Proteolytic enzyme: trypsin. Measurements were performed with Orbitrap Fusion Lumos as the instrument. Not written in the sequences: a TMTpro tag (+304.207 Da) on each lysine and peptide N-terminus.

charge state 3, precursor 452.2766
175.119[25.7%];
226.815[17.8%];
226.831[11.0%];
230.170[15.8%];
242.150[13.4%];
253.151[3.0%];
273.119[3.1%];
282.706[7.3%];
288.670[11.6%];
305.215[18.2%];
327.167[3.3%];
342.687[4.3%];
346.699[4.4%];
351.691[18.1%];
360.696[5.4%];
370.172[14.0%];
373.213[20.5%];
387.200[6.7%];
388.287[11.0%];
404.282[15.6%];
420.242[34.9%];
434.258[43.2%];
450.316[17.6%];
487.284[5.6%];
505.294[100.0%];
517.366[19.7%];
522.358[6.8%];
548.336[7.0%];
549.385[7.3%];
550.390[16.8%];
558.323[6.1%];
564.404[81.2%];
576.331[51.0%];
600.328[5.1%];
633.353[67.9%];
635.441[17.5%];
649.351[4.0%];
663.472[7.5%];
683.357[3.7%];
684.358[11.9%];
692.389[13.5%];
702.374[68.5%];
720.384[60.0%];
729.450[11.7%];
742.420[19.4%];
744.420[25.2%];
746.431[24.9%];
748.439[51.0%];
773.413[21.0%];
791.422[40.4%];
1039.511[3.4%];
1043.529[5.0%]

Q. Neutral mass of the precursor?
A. The expression (m/z − 1.00728) × 3 evaluates to 1353.808 Da.

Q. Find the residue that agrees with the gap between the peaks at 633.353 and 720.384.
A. The gap equals 87.031 and corresponds to serine (S), which has a residue mass of 87.032.

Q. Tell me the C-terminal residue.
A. Lysine (K)

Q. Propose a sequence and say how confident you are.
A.
  EAAGSALK (prob. 99%)

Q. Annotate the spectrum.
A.
505.29 b2
564.40 y2
702.37 b5-H2O
633.35 b4
720.38 b5
576.33 b3
434.26 b1
791.42 b6
773.41 b6-H2O
305.22 tag ion
635.44 y3
692.39 a5
282.71 y2^2
548.34 a3
558.32 b3-H2O
487.28 b2-H2O

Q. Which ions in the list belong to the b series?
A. b1, b2, b3, b4, b5 and b6.

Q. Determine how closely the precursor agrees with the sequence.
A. By calculation the m/z is 452.2777, which means an error of -2.5 ppm.

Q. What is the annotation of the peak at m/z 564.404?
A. What appears at m/z 564.404 is y2, namely the last 2 residues (LK), charge 1+.

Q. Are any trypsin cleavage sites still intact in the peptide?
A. No missed sites.